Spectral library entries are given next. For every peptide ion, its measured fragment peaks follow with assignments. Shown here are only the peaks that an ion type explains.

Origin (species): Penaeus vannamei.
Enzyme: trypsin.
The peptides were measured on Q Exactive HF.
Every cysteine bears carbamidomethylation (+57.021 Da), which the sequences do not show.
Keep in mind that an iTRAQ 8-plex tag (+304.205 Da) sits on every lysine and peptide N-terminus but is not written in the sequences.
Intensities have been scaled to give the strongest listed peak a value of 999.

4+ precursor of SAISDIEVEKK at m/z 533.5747
102.055[130] <immonium E>;
201.123[180] <internal IS>;
229.118[75] <internal DI>;
243.134[67] <internal IE>;
305.209[300] <whole tag>;
392.241[172] <b1+>;
435.289[62] <a2+>;
442.310[204] <y2++>;
445.268[134] <b2-H2O+>;
451.315[999] <y1+>;
463.279[627] <b2+>;
497.830[61] <y3-H2O++>;
506.831[309] <y3++>;
548.367[99] <a3+>;
556.366[334] <y4++>;
562.348[78] <internal EK>;
576.365[219] <b3+>;
611.882[102] <y5-H2O++>;
620.889[224] <y5++>;
663.400[67] <b4+>;
778.423[568] <b5+>;
891.503[66] <b6+>;
1020.545[95] <b7+>
Confidence: 99%

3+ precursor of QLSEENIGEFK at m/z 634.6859
102.055[223] <immonium E>;
299.694[89] <y2++>;
305.209[296] <whole tag>;
433.268[646] <b1+>;
451.314[999] <y1+>;
546.352[275] <b2+>;
598.386[445] <y2+>;
727.426[124] <y3+>;
762.423[239] <b4+>;
784.449[528] <y4+>;
891.473[250] <b5+>;
977.513[65] <a6+>;
1005.513[540] <b6+>
Confidence: 99%